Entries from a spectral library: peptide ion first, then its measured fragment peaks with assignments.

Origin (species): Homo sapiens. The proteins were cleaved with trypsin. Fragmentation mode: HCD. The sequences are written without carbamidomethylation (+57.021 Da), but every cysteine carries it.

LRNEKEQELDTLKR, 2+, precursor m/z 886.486
877.976; 1.00 (precursor-17(2+))
517.346; 0.91 (y4)
175.119; 0.73 (y1)
1255.628; 0.63 (b10)
1597.855; 0.34 (b13)
877.482; 0.24 (precursor-18(2+))
869.466; 0.18
253.166; 0.18 (b2-17)
129.102; 0.16
513.278; 0.14 (b4)
1502.781; 0.14 (y12)
1002.558; 0.14 (y8)
868.971; 0.12
1259.698; 0.12 (y10)
745.457; 0.12 (y6)
856.471; 0.11
864.475; 0.11
770.416; 0.10 (b6)
1131.601; 0.10 (y9)
1027.517; 0.09 (b8)
270.193; 0.09 (b2)
286.187; 0.08 (y2-17)
303.214; 0.06 (y2)
500.319; 0.06 (y4-17)
874.500; 0.06 (y7)
1388.735; 0.05 (y11)
485.283; 0.05 (a4)
860.458; 0.05
1486.777; 0.05
641.374; 0.05 (b5)
1238.601; 0.05 (b10-17)
1469.766; 0.05 (b12)
821.931; 0.05 (y13-17(2+) iso1)
678.842; 0.04 (b11(2+))
384.236; 0.04 (b3)
821.433; 0.04 (y13-17(2+))
752.401; 0.04 (b6-18)
1113.597; 0.04 (y9-18)
799.433; 0.04 (b13(2+))
1140.605; 0.04 (b9)
632.372; 0.04 (y5)
615.347; 0.04 (y5-17)
416.298; 0.03 (y3)
847.964; 0.03
1485.761; 0.03 (y12-17)
1615.871; 0.03
751.896; 0.03 (y12(2+))
808.440; 0.03
496.251; 0.03 (b4-17)
999.521; 0.03 (a8)
287.219; 0.03
1356.671; 0.03 (b11)
1441.771; 0.03 (a12)
244.093; 0.03 (NE internal)
399.272; 0.03 (y3-17)
984.550; 0.03 (y8-18)
669.838; 0.03 (b11-18(2+))
473.320; 0.03
1157.635; 0.03
847.468; 0.02
985.535; 0.02 (y8-17)
1389.759; 0.02
859.967; 0.02
499.336; 0.02 (y4-18)
1183.655; 0.02
367.210; 0.02 (b3-17)
158.092; 0.02 (y1-17)
1581.821; 0.02
742.422; 0.02 (a6)
857.960; 0.02
570.805; 0.02 (b9(2+))
157.108; 0.02 (y1-18)
1442.753; 0.02
790.927; 0.02
898.475; 0.02 (b7)
855.465; 0.02
435.204; 0.02
242.187; 0.02 (LK internal)
1158.618; 0.02
753.394; 0.02 (b6-17)
628.822; 0.02 (b10(2+) iso1)
228.171; 0.02
839.451; 0.02
243.182; 0.02
631.324; 0.02
726.879; 0.02 (b12-18(2+) iso1)
863.980; 0.02
721.889; 0.02
628.320; 0.02 (b10(2+))
1339.649; 0.02 (b11-17)
842.491; 0.02
630.352; 0.02 (y10(2+))
829.945; 0.02 (y13(2+))
726.381; 0.02 (b12-18(2+))
728.431; 0.02 (y6-17)
1370.730; 0.02 (y11-18)
1112.600; 0.02 (a9)
1425.714; 0.02
1452.722; 0.02 (b12-17)
147.112; 0.01
Confidence in the match: confident, 99%

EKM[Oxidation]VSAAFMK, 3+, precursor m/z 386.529
329.680; 1.00
567.298; 0.89 (y5)
496.260; 0.76 (y4)
425.223; 0.51 (y3)
287.140; 0.49 (b5-18(2+))
229.626; 0.46
658.354; 0.34
654.329; 0.28 (y6)
561.301; 0.28
486.239; 0.27 (b4-18)
278.159; 0.24
273.142; 0.24
197.627; 0.21
147.113; 0.18 (y1)
374.522; 0.16
255.140; 0.14
555.263; 0.14
120.081; 0.13 (imm(F))
644.311; 0.13 (b6-18)
573.273; 0.13 (b5-18)
278.132; 0.13
129.103; 0.12 (y1-18)
446.273; 0.12
264.138; 0.11
290.150; 0.10 (AAF internal)
240.135; 0.10 (b2-18)
636.316; 0.09 (y6-18)
313.652; 0.08
248.634; 0.08 (y4(2+))
299.655; 0.08
219.114; 0.08 (AF internal)
322.659; 0.07 (b6-18(2+))
498.259; 0.07
238.631; 0.07
130.087; 0.07 (y1-17)
626.292; 0.06
295.178; 0.06
422.241; 0.06
456.193; 0.06
183.150; 0.06
241.141; 0.06
213.115; 0.05 (y3(2+))
211.144; 0.05
191.118; 0.05 (AF-28 internal)
250.631; 0.05
282.147; 0.05
260.143; 0.05 (y2-18)
474.202; 0.05
427.223; 0.04
504.248; 0.04 (b4)
284.152; 0.04 (y5(2+))
251.124; 0.04
405.181; 0.04 (b3)
131.082; 0.04 (SA-28 internal)
194.089; 0.03 (b3-18(2+))
279.157; 0.03
308.660; 0.03
320.675; 0.03
380.526; 0.03 (precursor-18(3+))
148.092; 0.02
203.118; 0.02
715.345; 0.02 (b7-18)
580.309; 0.02
514.765; 0.02 (y9(2+))
247.112; 0.02 (M[Oxidation]V internal)
458.245; 0.02
213.086; 0.02
264.634; 0.02
143.081; 0.02 (AA internal)
232.137; 0.02
327.168; 0.02
159.077; 0.02 (SA internal)
258.145; 0.02 (b2)
492.211; 0.02
323.169; 0.02
359.526; 0.02
345.192; 0.02
365.205; 0.02
115.087; 0.01 (AA-28 internal)
662.325; 0.01 (b6)
369.161; 0.01
246.134; 0.01
326.174; 0.01
185.092; 0.01
353.190; 0.01
221.113; 0.01
317.666; 0.01
510.202; 0.01
309.157; 0.01
344.998; 0.01
591.285; 0.01 (b5)
267.654; 0.01
147.103; 0.01
527.267; 0.01
296.145; 0.01 (b5(2+))
381.542; 0.01
511.323; 0.01
Confidence in the match: confident, 99%

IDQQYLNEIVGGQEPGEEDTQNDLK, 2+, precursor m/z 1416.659
1245.558; 1.00 (y11)
1616.702; 0.45 (y15)
648.299; 0.31 (b5)
718.372; 0.30 (y6)
1004.469; 0.27 (b8)
357.177; 0.23 (b3)
1715.771; 0.21 (y16)
372.150; 0.20 (DQQ internal)
535.215; 0.19 (DQQY internal)
485.235; 0.18 (b4)
159.091; 0.18
631.272; 0.17 (b5-17)
244.092; 0.14 (DQ internal)
355.176; 0.14
833.401; 0.14 (y7)
987.451; 0.13
986.358; 0.13
962.446; 0.12 (y8)
284.139; 0.12
761.382; 0.12 (b6)
209.816; 0.12
1228.543; 0.12 (y11-17)
1227.544; 0.11 (y11-18)
257.124; 0.11 (QQ internal)
520.241; 0.11 (YLNE internal)
1559.680; 0.11 (y14)
744.356; 0.10 (b6-17)
620.303; 0.09 (a5)
1374.600; 0.09 (y12)
1356.590; 0.09 (y12-18)
101.071; 0.09 (imm(Q))
169.097; 0.09
355.123; 0.09
403.160; 0.08
489.267; 0.08 (y4)
891.386; 0.08
528.192; 0.08 (PGEED internal)
716.361; 0.08
260.197; 0.08 (y2)
1117.552; 0.07 (b9)
1828.852; 0.07 (y17)
1148.500; 0.07 (y10)
630.286; 0.07 (b5-18)
603.279; 0.07
1599.678; 0.07 (y15-17)
759.331; 0.07
743.375; 0.07 (b6-18)
141.102; 0.07
1314.574; 0.06
1485.624; 0.06 (y13-17)
875.427; 0.04 (b7)
136.076; 0.04 (imm(Y))
147.113; 0.04 (y1)
617.323; 0.04 (y5)
240.097; 0.04
874.357; 0.04
413.166; 0.04 (EPGE internal)
374.204; 0.04
340.148; 0.04 (b3-17)
871.345; 0.04
1310.549; 0.04
229.118; 0.04 (b2)
292.130; 0.03 (QY internal)
745.315; 0.03
405.211; 0.03 (QYL internal)
129.102; 0.03 (y1-18)
858.396; 0.03 (y16(2+))
470.261; 0.03 (LNEI internal)
420.187; 0.03 (QQY internal)
342.202; 0.03 (EIV internal)
613.260; 0.03
986.466; 0.03 (b8-18)
1099.443; 0.03
1103.532; 0.03
1598.689; 0.03 (y15-18)
475.221; 0.03
277.154; 0.03 (YL internal)
309.207; 0.03
375.223; 0.03 (y3)
518.189; 0.03
633.326; 0.03
1100.521; 0.03 (b9-17)
827.389; 0.03
272.174; 0.03
868.402; 0.03
468.207; 0.03 (b4-17)
967.466; 0.03
468.259; 0.03
397.223; 0.03
970.419; 0.03
600.301; 0.03 (y5-17)
908.440; 0.03
516.244; 0.03
757.302; 0.03
907.435; 0.03
456.243; 0.03 (NEIV internal)
733.391; 0.02 (a6)
1178.561; 0.02
228.134; 0.02 (LN internal)
503.212; 0.02
Confidence in the match: confident, 99%

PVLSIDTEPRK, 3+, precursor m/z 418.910
400.269; 1.00 (y3)
169.134; 0.91 (a2)
120.082; 0.87
626.390; 0.76
129.103; 0.59 (y1-18)
183.150; 0.58
147.114; 0.53 (y1)
197.130; 0.49 (b2)
173.129; 0.47
745.387; 0.45 (y6)
498.266; 0.43
630.360; 0.43 (y5)
110.072; 0.40
102.056; 0.36 (imm(E))
130.087; 0.34 (y1-17)
201.124; 0.33
945.503; 0.30 (y8)
244.166; 0.27
145.098; 0.27
272.173; 0.27
313.699; 0.26
484.268; 0.24
328.196; 0.23
367.164; 0.23
143.118; 0.23
379.236; 0.23 (b4-18)
185.166; 0.22
397.248; 0.21 (b4)
529.330; 0.20
529.799; 0.19 (y9(2+))
211.145; 0.18
149.024; 0.18
159.093; 0.18
563.306; 0.18
171.077; 0.17
858.467; 0.16 (y7)
204.135; 0.16
247.109; 0.16
310.214; 0.15 (b3)
473.257; 0.15 (y8(2+))
136.076; 0.14
480.241; 0.13
619.331; 0.13
132.082; 0.13
319.163; 0.13
254.163; 0.12
229.119; 0.11
189.088; 0.11
217.083; 0.11
260.198; 0.11
213.125; 0.11
438.176; 0.11
183.114; 0.10
171.114; 0.10
173.094; 0.10
433.744; 0.10
203.104; 0.10
429.737; 0.10 (y7(2+))
576.342; 0.10
625.356; 0.10 (b6)
428.289; 0.09
315.684; 0.09 (y5(2+))
530.293; 0.09
185.093; 0.09
198.635; 0.09
213.161; 0.09
527.359; 0.09
739.448; 0.09
234.146; 0.09
129.066; 0.09
101.072; 0.08
373.199; 0.08 (y6(2+))
294.183; 0.08
325.163; 0.08
502.259; 0.08
579.332; 0.08 (y10(2+))
316.153; 0.08 (SID internal)
226.156; 0.08
429.236; 0.08 (LSID internal)
248.161; 0.07
649.322; 0.07
232.667; 0.07
158.097; 0.07
200.638; 0.07 (y3(2+))
215.140; 0.07
409.244; 0.07
127.087; 0.07
617.291; 0.07
115.087; 0.07
282.184; 0.06
727.376; 0.06 (y6-18)
383.240; 0.06 (y3-17)
239.103; 0.06
100.077; 0.06
618.317; 0.06
433.251; 0.06
175.120; 0.06
608.383; 0.06
155.082; 0.06
104.053; 0.06
Confidence in the match: confident, 99%